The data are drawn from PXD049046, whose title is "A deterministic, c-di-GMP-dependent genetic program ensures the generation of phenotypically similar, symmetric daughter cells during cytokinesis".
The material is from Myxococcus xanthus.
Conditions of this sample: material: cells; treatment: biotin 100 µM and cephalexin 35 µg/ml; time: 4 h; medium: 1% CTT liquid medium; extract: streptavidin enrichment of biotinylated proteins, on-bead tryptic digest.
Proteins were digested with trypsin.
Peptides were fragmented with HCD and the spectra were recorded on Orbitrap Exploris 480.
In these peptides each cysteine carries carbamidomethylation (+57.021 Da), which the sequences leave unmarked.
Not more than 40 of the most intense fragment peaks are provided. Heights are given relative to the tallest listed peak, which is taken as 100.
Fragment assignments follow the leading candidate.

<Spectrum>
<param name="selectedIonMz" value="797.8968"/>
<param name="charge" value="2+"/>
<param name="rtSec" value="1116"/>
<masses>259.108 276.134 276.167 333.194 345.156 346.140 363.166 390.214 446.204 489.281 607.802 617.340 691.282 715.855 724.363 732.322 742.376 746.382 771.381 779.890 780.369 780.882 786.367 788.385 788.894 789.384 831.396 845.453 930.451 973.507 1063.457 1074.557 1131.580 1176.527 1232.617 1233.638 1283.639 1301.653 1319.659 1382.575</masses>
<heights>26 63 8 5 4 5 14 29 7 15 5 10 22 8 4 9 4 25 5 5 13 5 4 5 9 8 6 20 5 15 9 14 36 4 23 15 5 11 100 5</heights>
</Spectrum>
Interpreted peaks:
1319.66 y(12)
276.13 b(2)
1131.58 y(10)
390.21 y(3)
259.11 b(2)-NH3
746.38 y(6)
1232.62 y(11)
845.45 y(7)
489.28 y(4)
973.51 y(8)
1074.56 y(9)
363.17 b(3)
1301.65 y(12)-H2O
617.34 y(5)
788.89 precursor-H2O^2
789.38 precursor-NH3^2
715.86 y(13)-NH3^2
446.20 b(4)-H2O
831.40 b(8)-H2O
333.19 y(2)
346.14 b(3)-NH3
345.16 b(3)-H2O
724.36 y(13)^2
Suggested sequence: FQSTGTQVEQVGWK
Confidence in the match: confident, 99%
Modified residues: none | Chemical formula: C71H107N19O23 | Monoisotopic mass: 1593.7787 Da | Precursor error: +0.2 ppm | Share of listed intensity explained: 78% | Cleavages seen: 12 of 13 | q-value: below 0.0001 | Protein match: ATP-dependent DNA helicase RecQ (HNV28_36140, A0A7Y4IQP1) | Stretches of unproven order: W13-K14